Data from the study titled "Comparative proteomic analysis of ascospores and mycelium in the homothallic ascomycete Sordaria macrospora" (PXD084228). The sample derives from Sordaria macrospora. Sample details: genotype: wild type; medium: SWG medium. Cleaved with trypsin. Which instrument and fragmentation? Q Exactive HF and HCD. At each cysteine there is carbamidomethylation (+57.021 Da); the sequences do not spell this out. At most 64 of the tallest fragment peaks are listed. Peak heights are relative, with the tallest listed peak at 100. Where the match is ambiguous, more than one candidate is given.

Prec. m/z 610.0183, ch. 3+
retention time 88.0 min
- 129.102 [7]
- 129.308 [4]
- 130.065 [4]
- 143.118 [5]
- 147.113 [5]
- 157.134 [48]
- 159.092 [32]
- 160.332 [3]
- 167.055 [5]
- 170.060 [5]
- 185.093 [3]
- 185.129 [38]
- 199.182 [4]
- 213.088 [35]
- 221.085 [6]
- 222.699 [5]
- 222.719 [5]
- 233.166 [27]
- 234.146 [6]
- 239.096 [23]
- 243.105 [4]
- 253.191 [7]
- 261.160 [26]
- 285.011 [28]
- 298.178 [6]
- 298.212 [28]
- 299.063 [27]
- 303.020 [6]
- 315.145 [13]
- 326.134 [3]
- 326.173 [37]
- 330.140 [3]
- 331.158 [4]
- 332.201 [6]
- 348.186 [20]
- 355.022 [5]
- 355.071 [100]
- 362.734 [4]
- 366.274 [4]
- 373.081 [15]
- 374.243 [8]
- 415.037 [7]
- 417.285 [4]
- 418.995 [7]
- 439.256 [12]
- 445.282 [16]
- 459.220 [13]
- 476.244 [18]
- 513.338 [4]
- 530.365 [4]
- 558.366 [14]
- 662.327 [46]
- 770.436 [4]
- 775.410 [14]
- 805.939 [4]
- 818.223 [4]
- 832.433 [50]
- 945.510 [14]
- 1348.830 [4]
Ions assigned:
- y1 +K, 147.113
- y2 +S, 234.146
- y3 +N, 348.186
- y4 +Q, 476.244
- y5 +W, 662.327
- y6 +I, 775.410
- y7 +G, 832.433
- y8 +I, 945.510
- b2 +AL, 185.129
- b3 +L, 298.212
- b4 +F, 445.282
- b5 +L, 558.366
- b7 +PD, 770.436
- y1-H2O, 129.102
- y3-NH3, 331.158
- y4-NH3, 459.220
- a2, 157.134
- a4, 417.285
- PD-CO internal, 185.093
- PD internal, 213.088
- LF-CO internal, 233.166
- LF internal, 261.160
- WQ internal, 315.145
- LPD internal, 326.173
- QNS internal, 330.140
- LLF internal, 374.243
- LPDI internal, 439.256
- imm(W), 159.092
Putative peptide: ALLFLPDIIGIWQNSK
Certainty: 0.99
Competing matches: n/a
Precursor error: +2.0 ppm; Explained intensity: 63%; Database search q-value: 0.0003; Protein: Dienelactone hydrolase domain-containing protein (SMACR_09624, A0A8S8ZB47); Organism: Sordaria macrospora; Neutral mass: 1827.033 Da